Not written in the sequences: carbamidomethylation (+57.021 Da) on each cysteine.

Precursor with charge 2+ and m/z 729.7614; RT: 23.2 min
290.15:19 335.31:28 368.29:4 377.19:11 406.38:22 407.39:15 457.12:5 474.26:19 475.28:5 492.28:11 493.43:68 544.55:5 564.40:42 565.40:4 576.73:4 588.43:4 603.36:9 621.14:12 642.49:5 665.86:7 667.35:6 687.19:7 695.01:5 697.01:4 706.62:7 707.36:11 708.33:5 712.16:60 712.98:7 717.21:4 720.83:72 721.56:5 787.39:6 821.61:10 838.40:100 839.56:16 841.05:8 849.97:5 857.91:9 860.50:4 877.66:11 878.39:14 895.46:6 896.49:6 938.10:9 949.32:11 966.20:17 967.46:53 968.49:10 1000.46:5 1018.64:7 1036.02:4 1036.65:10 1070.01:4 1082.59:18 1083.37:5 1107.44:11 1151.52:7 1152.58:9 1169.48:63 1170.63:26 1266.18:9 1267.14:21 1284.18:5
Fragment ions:
335.31	y2
406.38	y3
493.43	y4
564.40	y5
838.40	y7
967.46	y8
1082.59	y9
1169.48	y10
290.15	b2
377.19	b3
492.28	b4
621.14	b5
895.46	b7
966.20	b8
1151.52	y10-H2O
1152.58	y10-NH3
474.26	b4-H2O
603.36	b5-H2O
717.21	b6-H2O
878.39	b7-NH3
1107.44	b10-NH3
707.36	y6-NH3 or a6
949.32	b8-NH3 or y8-H2O
720.83	parent-H2O^2
565.40	y5 isotope
839.56	y7 isotope
968.49	y8 isotope
1170.63	y10 isotope
Proposed peptide: CESDENCASACR, 99%
Molecular formula: C51H83N19O25S3
Mass error: +7.7 ppm
Matched intensity: 70%
Cleavages seen: 8 of 11
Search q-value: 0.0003
From protein: Knottins-like domain-containing protein (PHAVU_003G282400g, V7CE29)
Protein positions: 45-56
Organism: Phaseolus vulgaris
Stretches of unproven order: C1-E2, N6-C7, C11-R12

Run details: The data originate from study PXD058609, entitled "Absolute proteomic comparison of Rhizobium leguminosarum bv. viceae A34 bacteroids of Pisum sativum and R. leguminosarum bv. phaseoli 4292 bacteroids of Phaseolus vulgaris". Conditions of this sample: material: root nodule bacteroids. Enzymatic digestion was performed using trypsin. Measured on LTQ Orbitrap (CID). Fragments were measured at unit resolution, so match them within 0.5 m/z.